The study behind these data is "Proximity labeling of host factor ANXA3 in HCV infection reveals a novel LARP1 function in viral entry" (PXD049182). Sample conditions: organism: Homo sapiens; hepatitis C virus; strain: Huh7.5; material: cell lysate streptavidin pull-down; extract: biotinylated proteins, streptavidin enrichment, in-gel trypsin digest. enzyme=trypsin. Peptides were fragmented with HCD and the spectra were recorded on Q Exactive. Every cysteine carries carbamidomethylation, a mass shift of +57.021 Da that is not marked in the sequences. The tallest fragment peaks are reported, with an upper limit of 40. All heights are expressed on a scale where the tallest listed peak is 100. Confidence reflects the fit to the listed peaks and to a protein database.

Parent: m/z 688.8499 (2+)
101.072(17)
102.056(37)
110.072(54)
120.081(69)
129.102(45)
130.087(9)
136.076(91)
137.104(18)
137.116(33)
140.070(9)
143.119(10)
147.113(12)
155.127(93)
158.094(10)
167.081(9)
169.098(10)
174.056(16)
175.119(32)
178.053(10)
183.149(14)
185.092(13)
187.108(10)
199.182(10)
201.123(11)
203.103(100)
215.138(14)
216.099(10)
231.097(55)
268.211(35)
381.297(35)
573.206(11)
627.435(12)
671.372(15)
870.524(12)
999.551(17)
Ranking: {"TEM[Oxidation]ENEFVLIK[Label:13C(6)15N(2)]": 0.99}
Precursor error: +4.9 ppm
Backbone bonds with an ion: 7 of 10
Protein match: Keratin, type II cytoskeletal 8 (KRT8, P05787)
Protein positions: 187-197
Neutral mass: 1375.685 Da
Order not shown by the fragments: T1-E2, N5-E6, F7-V8
Ions assigned:
m/z 155.13: y1
m/z 268.21: y2
m/z 381.30: y3
m/z 627.44: y5
m/z 870.52: y7
m/z 999.55: y8
m/z 231.10: b2
m/z 137.12: y1-18
m/z 203.10: a2
m/z 102.06: E immonium
m/z 120.08: F immonium